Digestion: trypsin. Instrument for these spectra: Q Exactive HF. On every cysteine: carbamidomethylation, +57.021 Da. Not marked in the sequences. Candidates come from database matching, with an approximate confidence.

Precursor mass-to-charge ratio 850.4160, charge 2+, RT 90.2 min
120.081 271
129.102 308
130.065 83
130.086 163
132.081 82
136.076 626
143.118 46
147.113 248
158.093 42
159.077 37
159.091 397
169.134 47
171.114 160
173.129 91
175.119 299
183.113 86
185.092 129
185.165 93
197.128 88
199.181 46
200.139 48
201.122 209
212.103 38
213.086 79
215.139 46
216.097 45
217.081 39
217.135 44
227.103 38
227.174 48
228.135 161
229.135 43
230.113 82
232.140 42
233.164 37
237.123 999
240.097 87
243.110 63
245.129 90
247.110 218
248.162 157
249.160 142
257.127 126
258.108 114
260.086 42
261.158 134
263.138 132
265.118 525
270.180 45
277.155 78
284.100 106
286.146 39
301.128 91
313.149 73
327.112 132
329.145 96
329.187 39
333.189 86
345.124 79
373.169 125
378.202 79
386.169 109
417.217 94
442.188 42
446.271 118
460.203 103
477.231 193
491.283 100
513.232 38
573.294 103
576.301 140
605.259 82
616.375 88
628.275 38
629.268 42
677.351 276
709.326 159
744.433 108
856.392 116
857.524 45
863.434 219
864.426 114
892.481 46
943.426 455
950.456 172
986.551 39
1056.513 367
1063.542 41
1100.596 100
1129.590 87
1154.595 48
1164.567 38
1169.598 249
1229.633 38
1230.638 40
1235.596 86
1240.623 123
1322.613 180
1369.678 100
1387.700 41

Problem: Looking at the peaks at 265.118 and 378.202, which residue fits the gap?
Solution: The gap is 113.084, which matches leucine or isoleucine (L/I), residue mass 113.084.

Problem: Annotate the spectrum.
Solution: a2 (237.123); Y immonium (136.076); b2 (265.118); W immonium (159.091); y1-18 (129.102); y6 (677.351); y1 (147.113); y7 (863.434); b2-18 (247.110); y4 (477.231); y12 (1322.613); y8 (950.456); y1-17 (130.086); y2 (248.162); y5 (576.301); LSGD internal (373.169); y4-17 (460.203); VND internal (329.145); y11 (1235.596); b3 (378.202); SGD internal (260.086); y9 (1063.542)

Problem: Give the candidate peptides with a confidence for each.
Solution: TYLSGDISWTVNDTK - 0.99

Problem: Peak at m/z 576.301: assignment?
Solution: The identity of the m/z 576.301 peak is y5: the last 5 residues (VNDTK), charge 1+.

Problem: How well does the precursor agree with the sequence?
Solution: Error in ppm: +4.3 (calculated m/z 850.4123).

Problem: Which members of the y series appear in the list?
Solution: y1, y2, y4, y5, y6, y7, y8, y9, y11 and y12.